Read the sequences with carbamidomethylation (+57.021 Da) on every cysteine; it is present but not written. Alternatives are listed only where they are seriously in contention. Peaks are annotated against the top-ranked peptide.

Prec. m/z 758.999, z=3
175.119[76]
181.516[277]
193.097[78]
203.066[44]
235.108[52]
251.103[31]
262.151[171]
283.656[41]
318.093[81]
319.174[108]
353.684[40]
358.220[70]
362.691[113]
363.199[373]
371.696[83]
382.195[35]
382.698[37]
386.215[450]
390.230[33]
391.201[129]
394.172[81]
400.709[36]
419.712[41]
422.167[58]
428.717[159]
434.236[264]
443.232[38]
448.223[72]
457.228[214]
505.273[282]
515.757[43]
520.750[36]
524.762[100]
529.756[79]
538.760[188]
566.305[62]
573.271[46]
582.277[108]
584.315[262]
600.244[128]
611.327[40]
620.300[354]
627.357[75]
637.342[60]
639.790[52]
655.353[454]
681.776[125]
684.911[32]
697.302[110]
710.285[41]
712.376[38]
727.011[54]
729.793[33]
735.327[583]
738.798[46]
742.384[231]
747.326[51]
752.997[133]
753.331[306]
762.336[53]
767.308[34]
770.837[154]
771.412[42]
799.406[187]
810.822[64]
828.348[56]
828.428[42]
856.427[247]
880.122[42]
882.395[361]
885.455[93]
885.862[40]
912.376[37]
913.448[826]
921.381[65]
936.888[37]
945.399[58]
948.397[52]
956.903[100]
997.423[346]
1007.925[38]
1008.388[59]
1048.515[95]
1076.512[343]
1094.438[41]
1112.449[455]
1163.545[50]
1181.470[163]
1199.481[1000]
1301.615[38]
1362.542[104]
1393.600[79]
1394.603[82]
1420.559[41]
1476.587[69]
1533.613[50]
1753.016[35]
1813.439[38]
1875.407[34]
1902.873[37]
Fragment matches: y1 +R = 175.119; y2 +S = 262.151; y3 +T = 363.199; y4 +A = 434.236; y5 +A = 505.273; y6 +D = 620.300; y7 +D = 735.327; y8 +F = 882.395; y9 +D = 997.423; y10 +D = 1112.449; y11 +S = 1199.481; y11 2+ = 600.244; y12 +Y = 1362.542; y12 2+ = 681.776; y13 2+ +G = 710.285; y14 +G = 1476.587; y14 2+ = 738.798; y15 +G = 1533.613; y15 2+ = 767.308; y16 2+ +S = 810.822; y19 2+ +PTA = 945.399; b4 = 386.215; b6 +PT = 584.315; b7 +A = 655.353; b8 +S = 742.384; b8 2+ = 371.696; b9 +G = 799.406; b10 +G = 856.427; b10 2+ = 428.717; b11 +G = 913.448; b11 2+ = 457.228; b12 +Y = 1076.512; b12 2+ = 538.760; b13 +S = 1163.545; b13 2+ = 582.277; b14 2+ +D = 639.790; b15 +D = 1393.600; b15 2+ = 697.302; b16 2+ +F = 770.837; b17 2+ +D = 828.348; b18 2+ +D = 885.862; b19 2+ +A = 921.381; b20 2+ +A = 956.903; y10-H2O = 1094.438; y11-H2O = 1181.470; y14-H2O 2+ = 729.793; y19-NH3 2+ = 936.888; y21-NH3 2+ = 1007.925; b6-H2O = 566.305; b6-H2O 2+ = 283.656; b7-H2O = 637.342; b7-H2O 2+ = 319.174; b8-H2O 2+ = 362.691; b9-H2O 2+ = 391.201; b10-H2O 2+ = 419.712; b11-H2O 2+ = 448.223; b12-H2O 2+ = 529.756; b13-H2O 2+ = 573.271; b19-H2O 2+ = 912.376; a4 = 358.220; a7 = 627.357; a9 = 771.412; a10 = 828.428; a11 = 885.455; a12 = 1048.515; precursor-H2O 3+ = 752.997; precursor-NH3 3+ = 753.331; internal SD = 203.066; internal YS = 251.103; internal SDD = 318.093; b15 isotope = 1394.603
Top candidate: RSAAPTASGGGYSDDFDDAATSR
Confidence: very strong
Elemental formula: C92H139N29O39 | Cleavages seen: 18 of 22 | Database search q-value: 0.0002 | Source protein: SAM domain-containing protein (CHLRE_01g004550v5, A0A2K3E531) | Precursor neutral mass: 2273.975 Da | Stretches of unproven order: R1-A4, P5-T6

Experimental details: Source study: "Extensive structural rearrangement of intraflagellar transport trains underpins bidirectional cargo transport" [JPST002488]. Taxonomy: Chlamydomonas reinhardtii. Recorded for this sample: strain: CC-4422 (dhc1b-3, mt+); genotype: dhc1b-3 temperature-sensitive dynein-2 heavy chain mutant; material: cilia; treatment: 34 °C for 10 hours, in situ DSSO cross-linking; medium: Tris-acetate-phosphate (TAP); extract: DSSO cross-linked peptides, size exclusion chromatography fraction; fraction: SEC C4. Digestion enzyme: trypsin. The mass spectrometer was Orbitrap Eclipse.